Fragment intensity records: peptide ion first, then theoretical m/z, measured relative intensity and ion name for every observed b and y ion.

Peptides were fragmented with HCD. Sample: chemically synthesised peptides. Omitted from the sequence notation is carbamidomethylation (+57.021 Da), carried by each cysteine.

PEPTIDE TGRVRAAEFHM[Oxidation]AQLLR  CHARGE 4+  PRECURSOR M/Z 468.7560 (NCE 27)
(158.092 24) [b(3)++]
(159.076 89) [b(2)]
(175.119 141) [y(1)]
(201.147 11) [y(3)++]
(265.176 17) [y(4)++]
(285.677 38) [b(5)++]
(288.203 99) [y(2)]
(300.695 16) [y(5)++]
(374.213 119) [y(6)++]
(375.869 479) [b(10)+++]
(401.287 245) [y(3)]
(421.236 358) [b(8)++]
(424.880 633) [b(11)+++]
(442.742 40) [y(7)++]
(448.559 180) [b(12)+++]
(491.246 177) [b(13)+++]
(494.770 503) [b(9)++]
(516.276 72) [y(8)++]
(519.949 27) [y(13)+++]
(528.940 57) [b(14)+++]
(529.346 425) [y(4)]
(563.299 999) [b(10)++]
(566.635 22) [b(15)+++]
(600.383 553) [y(5)]
(636.817 40) [b(11)++]
(651.835 25) [y(11)++]
(672.336 48) [b(12)++]
(736.365 34) [b(13)++]
(747.418 150) [y(6)]
(779.420 18) [y(13)++]
(792.907 17) [b(14)++]

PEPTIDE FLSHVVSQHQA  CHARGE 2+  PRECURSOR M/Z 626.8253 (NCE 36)
(218.114 308) [y(2)]
(261.160 401) [b(2)]
(355.172 999) [y(3)]
(453.233 300) [y(8)++]
(485.251 582) [b(4)]
(496.749 139) [y(9)++]
(518.272 144) [b(9)++]
(570.263 421) [y(5)]
(584.319 963) [b(5)]
(669.331 529) [y(6)]
(683.388 371) [b(6)]
(768.400 659) [y(7)]
(770.420 171) [b(7)]
(898.478 414) [b(8)]
(992.491 348) [y(9)]
(1035.537 191) [b(9)]

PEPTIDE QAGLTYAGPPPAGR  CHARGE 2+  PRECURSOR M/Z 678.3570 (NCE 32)
(175.119 68) [y(1)]
(200.103 235) [b(2)]
(232.140 62) [y(2)]
(257.124 192) [b(3)]
(303.178 17) [y(3)]
(361.701 6) [y(8)++]
(370.208 74) [b(4)]
(400.230 119) [y(4)]
(443.233 22) [y(9)++]
(471.256 32) [b(5)]
(497.283 139) [y(5)]
(550.298 4) [y(11)++]
(594.336 598) [y(6)]
(634.320 73) [b(6)]
(651.357 999) [y(7)]
(705.357 27) [b(7)]
(722.394 756) [y(8)]
(762.378 13) [b(8)]
(885.458 529) [y(9)]
(986.505 542) [y(10)]
(1099.589 70) [y(11)]
(1156.611 245) [y(12)]
(1227.648 43) [y(13)]